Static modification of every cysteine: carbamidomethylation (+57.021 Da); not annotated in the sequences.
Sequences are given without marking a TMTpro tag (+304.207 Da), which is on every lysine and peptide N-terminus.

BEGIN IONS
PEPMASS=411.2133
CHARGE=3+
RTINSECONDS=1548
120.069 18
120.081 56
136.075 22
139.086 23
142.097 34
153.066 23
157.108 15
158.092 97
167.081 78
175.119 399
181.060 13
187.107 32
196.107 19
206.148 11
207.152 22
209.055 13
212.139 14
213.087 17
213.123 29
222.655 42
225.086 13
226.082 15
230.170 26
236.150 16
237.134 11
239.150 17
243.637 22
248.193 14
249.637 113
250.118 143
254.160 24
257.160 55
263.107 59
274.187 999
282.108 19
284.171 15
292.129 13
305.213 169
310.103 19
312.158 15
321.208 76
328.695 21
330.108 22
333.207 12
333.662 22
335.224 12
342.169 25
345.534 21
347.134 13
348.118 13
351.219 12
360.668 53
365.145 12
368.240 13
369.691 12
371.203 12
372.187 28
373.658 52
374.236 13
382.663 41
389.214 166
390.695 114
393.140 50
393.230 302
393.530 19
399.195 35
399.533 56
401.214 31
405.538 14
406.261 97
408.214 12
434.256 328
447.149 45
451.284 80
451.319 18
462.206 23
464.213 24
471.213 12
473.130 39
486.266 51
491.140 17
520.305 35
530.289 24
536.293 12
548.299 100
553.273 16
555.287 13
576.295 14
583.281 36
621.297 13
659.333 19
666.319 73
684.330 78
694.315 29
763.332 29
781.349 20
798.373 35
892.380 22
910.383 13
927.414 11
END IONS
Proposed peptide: ENES[Dehydrated]PDVR
Confidence: high, 85%
Other contenders: ENE[Dehydrated]SPDVR (very low, 5%)
Elemental formula: C45[13C]7H83N13[15N]2O19; Calculated mass: 1230.6165 Da; Matched intensity: 56%; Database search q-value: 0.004; From protein: THO complex subunit 1 (THOC1, Q96FV9); Protein positions: 557-564; Taxon: Homo sapiens; Precursor neutral mass: 1230.618 Da
Peak identities (best match):
ion	m/z
int. S[Dehydrated]P-CO	139.086
y1-H2O+	157.108
y1-NH3+	158.092
int. S[Dehydrated]P	167.081
y1+	175.119
int. PD	213.087
y4++	243.637
y2-NH3+	257.160
y2+	274.187
int. S[Dehydrated]PD	282.108
cleaved tag	305.213
y6-H2O++	333.662
y3-H2O+	371.203
y3-NH3+	372.187
y3+	389.214
p-NH3+++	405.538
a1+	406.261
b1+	434.256
y4+	486.266
a2+	520.305
b2-H2O+	530.289
b2+	548.299
y5+	555.287
b3-H2O+	659.333
y6-H2O+	666.319
y6+	684.330
y7-NH3+	781.349
y7+	798.373

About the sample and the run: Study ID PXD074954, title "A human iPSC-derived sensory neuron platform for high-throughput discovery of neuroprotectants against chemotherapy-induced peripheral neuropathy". The sample originates from Homo sapiens. Recorded for this sample: run type: fraction series; extract: Fe-NTA phosphopeptide enrichment; fraction: 17. The sample was digested using trypsin. Fragmentation was carried out by HCD, with Orbitrap Ascend as the instrument.